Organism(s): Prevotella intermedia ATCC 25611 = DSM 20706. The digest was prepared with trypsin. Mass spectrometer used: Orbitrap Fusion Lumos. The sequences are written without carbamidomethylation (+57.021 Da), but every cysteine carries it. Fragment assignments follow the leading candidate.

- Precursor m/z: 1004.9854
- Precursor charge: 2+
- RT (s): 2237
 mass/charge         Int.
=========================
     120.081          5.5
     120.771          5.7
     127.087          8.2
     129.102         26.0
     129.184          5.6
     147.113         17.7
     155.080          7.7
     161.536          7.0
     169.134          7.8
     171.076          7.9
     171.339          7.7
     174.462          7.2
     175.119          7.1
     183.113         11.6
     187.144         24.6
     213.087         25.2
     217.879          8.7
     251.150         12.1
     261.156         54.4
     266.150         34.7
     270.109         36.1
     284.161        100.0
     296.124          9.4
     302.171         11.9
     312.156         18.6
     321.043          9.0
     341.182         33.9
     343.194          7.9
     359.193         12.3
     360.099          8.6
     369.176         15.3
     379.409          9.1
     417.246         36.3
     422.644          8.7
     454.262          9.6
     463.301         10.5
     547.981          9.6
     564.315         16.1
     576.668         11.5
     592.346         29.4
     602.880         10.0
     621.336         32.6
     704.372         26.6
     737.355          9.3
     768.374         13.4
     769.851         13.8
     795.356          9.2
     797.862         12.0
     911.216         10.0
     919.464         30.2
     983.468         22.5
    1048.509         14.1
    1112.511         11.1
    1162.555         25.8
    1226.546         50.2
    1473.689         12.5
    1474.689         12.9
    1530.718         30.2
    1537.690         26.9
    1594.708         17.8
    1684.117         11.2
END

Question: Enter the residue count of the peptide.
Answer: 19 residues in total.

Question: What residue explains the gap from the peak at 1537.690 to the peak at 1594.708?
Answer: Difference 57.018, in line with glycine (G) (residue mass 57.021).

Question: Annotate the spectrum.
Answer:
| m/z | ion |
|---|---|
| 120.081 | imm. F |
| 127.087 | int(GP-CO) |
| 129.102 | y1-H2O |
| 147.113 | y1 |
| 155.080 | int(GP) |
| 183.113 | b2-H2O |
| 213.087 | int(PD) |
| 261.156 | y2 |
| 270.109 | int(GPD) |
| 284.161 | b3-H2O |
| 302.171 | b3 |
| 312.156 | int(PDV) |
| 343.194 | y3-NH3 |
| 359.193 | int(STLG) |
| 369.176 | int(GPDV) |
| 417.246 | y4 |
| 454.262 | b5-H2O |
| 564.315 | y5 |
| 621.336 | y6 |
| 704.372 | y7-CH4SO |
| 768.374 | y7 |
| 797.862 | y15++ |
| 919.464 | y9-CH4SO |
| 983.468 | y9 |
| 1048.509 | y10-CH4SO |
| 1112.511 | y10 |
| 1162.555 | y11-CH4SO |
| 1226.546 | y11 |
| 1473.689 | y14-CH4SO |
| 1474.689 | y14-CH4SO M+1 |
| 1530.718 | y15-CH4SO |
| 1537.690 | y14 |
| 1594.708 | y15 |

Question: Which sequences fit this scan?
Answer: ISTLGPDVNESQM[+15.9949]GFGVNK - very high, 99%

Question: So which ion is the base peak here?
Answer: You are looking at b3-H2O at m/z 284.161, which corresponds to the first 3 residues (IST), charge 1+ after loss of water.